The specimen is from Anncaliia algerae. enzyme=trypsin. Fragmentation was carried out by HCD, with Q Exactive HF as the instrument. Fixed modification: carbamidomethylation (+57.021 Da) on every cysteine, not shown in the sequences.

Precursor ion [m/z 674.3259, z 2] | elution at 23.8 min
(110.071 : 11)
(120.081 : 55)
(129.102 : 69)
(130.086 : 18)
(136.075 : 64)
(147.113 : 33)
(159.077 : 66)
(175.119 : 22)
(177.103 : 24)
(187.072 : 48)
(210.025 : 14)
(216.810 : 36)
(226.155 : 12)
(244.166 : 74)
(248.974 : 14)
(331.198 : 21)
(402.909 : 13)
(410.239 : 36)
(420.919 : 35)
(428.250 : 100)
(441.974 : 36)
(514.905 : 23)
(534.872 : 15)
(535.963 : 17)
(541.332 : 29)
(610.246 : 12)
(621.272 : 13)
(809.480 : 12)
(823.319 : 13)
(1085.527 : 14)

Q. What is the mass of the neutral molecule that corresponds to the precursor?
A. The calculation (m/z − 1.00728) × 2 returns 1346.637 Da.

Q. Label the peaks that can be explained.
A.
m/z 147.11: y1
m/z 244.17: y2
m/z 331.20: y3
m/z 428.25: y4
m/z 541.33: y5
m/z 187.07: b2
m/z 129.10: y1-H2O
m/z 130.09: y1-NH3
m/z 226.16: y2-H2O
m/z 410.24: y4-H2O
m/z 159.08: a2

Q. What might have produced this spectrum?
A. DASGSEM[+15.9949]LLPSPK
Confidence: almost certain, 99%
Close rivals: -

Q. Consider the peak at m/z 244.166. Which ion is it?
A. m/z 244.166 is identified as y2, representing the last 2 residues (PK), charge 1+.

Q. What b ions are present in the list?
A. b2.

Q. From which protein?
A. Bromo domain-containing protein (H312_02738, A0A059EYC7), residues 765 to 777.